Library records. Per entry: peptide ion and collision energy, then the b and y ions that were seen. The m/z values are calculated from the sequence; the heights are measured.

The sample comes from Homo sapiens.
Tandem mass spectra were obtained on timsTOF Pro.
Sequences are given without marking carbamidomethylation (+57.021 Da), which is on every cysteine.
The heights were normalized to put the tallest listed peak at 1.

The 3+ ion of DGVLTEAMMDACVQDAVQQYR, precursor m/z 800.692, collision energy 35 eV
1007.49 1.000 (y8);
615.30 0.939 (b6);
272.12 0.906 (b3);
879.43 0.725 (y7);
1064.98 0.631 (y18++);
693.37 0.577 (y5);
594.30 0.564 (y4);
817.38 0.537 (b8);
764.40 0.523 (y6);
486.26 0.517 (b5);
466.24 0.483 (y3);
1063.44 0.483 (b10);
669.32 0.450 (y11++);
948.42 0.436 (b9);
1337.63 0.423 (y11);
338.18 0.389 (y2);
1266.59 0.389 (y10);
686.34 0.335 (b7);
957.91 0.329 (y16++);
1106.56 0.309 (y9);
385.21 0.302 (b4);
792.35 0.295 (y13++);
1294.51 0.275 (b12);
504.25 0.248 (y8++);
1134.48 0.201 (b11)

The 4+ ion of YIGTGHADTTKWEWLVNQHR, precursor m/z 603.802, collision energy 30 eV
653.35 1.000 (y5);
312.18 0.806 (y2);
440.24 0.796 (y3);
277.15 0.686 (b2);
554.28 0.628 (y4);
629.30 0.618 (b6);
476.76 0.607 (y7++);
748.89 0.544 (y11++);
766.43 0.476 (y6);
815.37 0.466 (b8);
989.49 0.456 (y16++);
730.84 0.435 (b13++);
1040.01 0.424 (y17++);
799.42 0.403 (y12++);
383.72 0.377 (y6++);
334.18 0.372 (b3);
1081.55 0.356 (y8);
892.45 0.335 (y14++);
700.34 0.278 (b7);
315.16 0.152 (b6++);
952.51 0.052 (y7)

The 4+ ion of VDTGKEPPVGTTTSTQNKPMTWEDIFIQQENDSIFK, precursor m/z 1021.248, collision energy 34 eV
1108.53 1.000 (y9);
611.31 0.950 (y10++);
1368.68 0.899 (y11);
723.37 0.856 (y6);
1221.61 0.792 (y10);
852.41 0.698 (y7);
630.31 0.684 (b6);
490.76 0.626 (b10++);
1301.11 0.604 (b24++);
1035.51 0.590 (b20++);
727.36 0.568 (b7);
921.47 0.568 (b18++);
494.30 0.561 (y4);
800.40 0.525 (b16++);
554.77 0.489 (y9++);
741.39 0.460 (y12++);
980.50 0.460 (b10);
1182.60 0.453 (b12);
294.18 0.446 (y2);
923.48 0.446 (b9);
684.84 0.396 (y11++);
1179.08 0.374 (b22++);
980.47 0.353 (y8);
798.90 0.345 (y13++);
501.27 0.338 (b5);
609.32 0.338 (y5);
407.27 0.331 (y3);
824.41 0.309 (b8);
1431.19 0.281 (b26++);
1357.65 0.252 (b25++);
1370.68 0.065 (b14)

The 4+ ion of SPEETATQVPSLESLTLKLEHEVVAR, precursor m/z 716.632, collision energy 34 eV
444.29 1.000 (y4);
647.88 0.767 (y11++);
716.31 0.747 (b7);
961.04 0.637 (y17++);
597.35 0.623 (y10++);
476.76 0.575 (y8++);
544.22 0.534 (b5);
943.44 0.514 (b9);
869.00 0.486 (y15++);
314.13 0.445 (b3);
747.94 0.431 (y13++);
912.51 0.431 (y16++);
615.26 0.418 (b6);
844.37 0.397 (b8);
1080.62 0.343 (y9);
812.46 0.308 (y14++);
710.39 0.301 (y6);
952.52 0.240 (y8);
1127.52 0.062 (b11)